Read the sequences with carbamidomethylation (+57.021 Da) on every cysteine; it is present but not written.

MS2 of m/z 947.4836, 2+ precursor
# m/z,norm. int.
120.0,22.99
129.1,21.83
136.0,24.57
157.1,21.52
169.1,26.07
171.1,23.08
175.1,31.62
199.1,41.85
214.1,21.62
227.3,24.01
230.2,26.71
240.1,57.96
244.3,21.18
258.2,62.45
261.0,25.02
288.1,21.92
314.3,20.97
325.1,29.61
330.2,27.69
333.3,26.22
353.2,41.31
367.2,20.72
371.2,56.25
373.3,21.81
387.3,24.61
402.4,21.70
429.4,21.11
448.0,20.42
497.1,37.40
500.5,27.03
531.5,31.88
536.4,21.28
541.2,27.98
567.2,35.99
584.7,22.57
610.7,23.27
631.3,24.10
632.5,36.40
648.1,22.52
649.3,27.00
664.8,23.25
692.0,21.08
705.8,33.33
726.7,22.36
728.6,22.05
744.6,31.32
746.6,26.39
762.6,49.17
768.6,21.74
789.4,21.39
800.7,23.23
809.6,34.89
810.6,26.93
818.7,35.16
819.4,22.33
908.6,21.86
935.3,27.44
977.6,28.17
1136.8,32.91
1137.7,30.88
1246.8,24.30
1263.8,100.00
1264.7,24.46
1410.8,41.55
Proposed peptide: EQIIFPEIDYDKIDR (near certain)
PTMs: none
Chemical formula: C86H132N20O28
Calculated monoisotopic mass: 1892.9520 Da
Mass error: +0.3 ppm
Matched intensity: 40%
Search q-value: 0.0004
Source protein: Large ribosomal subunit protein uL5 (rplE, P57579)
Position in protein: 134-148
Measured neutral mass: 1892.953 Da
Residues whose order the peaks leave open: E1-Q2, E7-D9, Y10-D11, I13-D14
Ion assignments: 175.1 [y1] | 531.5 [y4] | 809.6 [y6] | 1263.8 [y10] | 632.5 [y10^2] | 1410.8 [y11] | 762.6 [y12^2] | 819.4 [y13^2] | 258.2 [b2] | 371.2 [b3] | 631.3 [b5] | 728.6 [b6] | 746.6 [b12^2] | 1246.8 [y10-17] | 240.1 [b2-18] | 353.2 [b3-18] | 230.2 [a2] | 120.0 [Imm-F] | 136.0 [Imm-Y] | 1264.7 [y10+i]

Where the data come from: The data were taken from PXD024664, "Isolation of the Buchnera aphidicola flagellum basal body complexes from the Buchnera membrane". Species sampled: Buchnera aphidicola str. APS (Acyrthosiphon pisum). Sample details: strain: APS (symbiont of Acyrthosiphon pisum); material: Buchnera cells isolated from pea aphids; host: Acyrthosiphon pisum line LSR1, 4th instar. Protease used: trypsin. Mass spectrometer: Orbitrap Fusion. The fragment scans are low resolution (about ±0.5 m/z).